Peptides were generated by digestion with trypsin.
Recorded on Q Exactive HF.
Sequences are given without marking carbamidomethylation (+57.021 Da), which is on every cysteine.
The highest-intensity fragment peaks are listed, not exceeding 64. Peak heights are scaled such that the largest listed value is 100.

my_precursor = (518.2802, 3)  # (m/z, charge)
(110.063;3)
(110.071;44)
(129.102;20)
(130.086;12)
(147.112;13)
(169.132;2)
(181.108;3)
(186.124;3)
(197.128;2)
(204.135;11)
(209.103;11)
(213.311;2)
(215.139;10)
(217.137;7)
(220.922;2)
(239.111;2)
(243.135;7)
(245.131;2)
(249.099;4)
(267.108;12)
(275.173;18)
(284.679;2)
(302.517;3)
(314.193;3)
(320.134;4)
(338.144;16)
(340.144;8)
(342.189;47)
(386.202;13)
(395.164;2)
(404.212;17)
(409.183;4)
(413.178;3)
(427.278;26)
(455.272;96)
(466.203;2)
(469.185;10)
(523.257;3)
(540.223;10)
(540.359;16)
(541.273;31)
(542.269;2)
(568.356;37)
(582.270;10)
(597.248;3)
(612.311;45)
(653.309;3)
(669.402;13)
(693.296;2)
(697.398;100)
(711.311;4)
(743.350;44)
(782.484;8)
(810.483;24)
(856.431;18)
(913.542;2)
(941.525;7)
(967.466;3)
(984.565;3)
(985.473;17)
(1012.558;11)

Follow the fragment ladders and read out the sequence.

The precursor appears at m/z 518.2802 with charge 3+; its neutral mass is 1551.819 Da.

y series, C-terminal residue first, counted from water plus a proton (19.018):
y1 147.112: +128.094 = K
y2 204.135: +57.023 = G
y3 275.173: +71.038 = A
y4 404.212: +129.039 = E
y5 541.273: +137.061 = H
y6 612.311: +71.038 = A
y7 743.350: +131.039 = M
y8 856.431: +113.081 = L/I
y9 985.473: +129.042 = E
Subtracting the last y ion from MH+: 567.35 = an unread stretch

Beginning at a proton (1.007), read the b ions from the N-terminus:
b ion 342.189: +341.182 = an unread stretch
b ion 455.272: +113.083 = L/I
b ion 568.356: +113.084 = L/I
b ion 697.398: +129.042 = E
b ion 810.483: +113.085 = L/I
b ion 941.525: +131.042 = M
b ion 1012.558: +71.033 = A

What the steps support is [341.182 Da]LLELMAHEAGK; they leave the rest open. L stands for leucine or isoleucine, which have the same mass.

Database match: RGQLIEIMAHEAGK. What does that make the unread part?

341.182 = RGQ (calculated 341.181)
Peptide mass: 1551.819 Da (calculated).

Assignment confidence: 99%
Matched peaks:
mz,ion
110.071,Imm-H
129.102,y1-H2O
130.086,y1-NH3
147.112,y1
181.108,internal AH-CO
186.124,y2-H2O
204.135,y2
209.103,internal AH
215.139,internal IE-CO
217.137,internal IM-CO
243.135,internal IE
245.131,internal IM
249.099,internal HE-H2O
267.108,internal HE
275.173,y3
284.679,b5++
314.193,a3
320.134,internal AHE-H2O
338.144,internal AHE
340.144,internal MAH
342.189,b3
386.202,y4-H2O
395.164,internal HEAG
404.212,y4
409.183,internal AHEA
427.278,a4
455.272,b4
469.185,internal MAHE
523.257,y5-H2O
540.359,a5
541.273,y5
568.356,b5
612.311,y6
669.402,a6
697.398,b6
743.350,y7
782.484,a7
810.483,b7
856.431,y8
941.525,b8
967.466,y9-H2O
984.565,a9
985.473,y9
1012.558,b9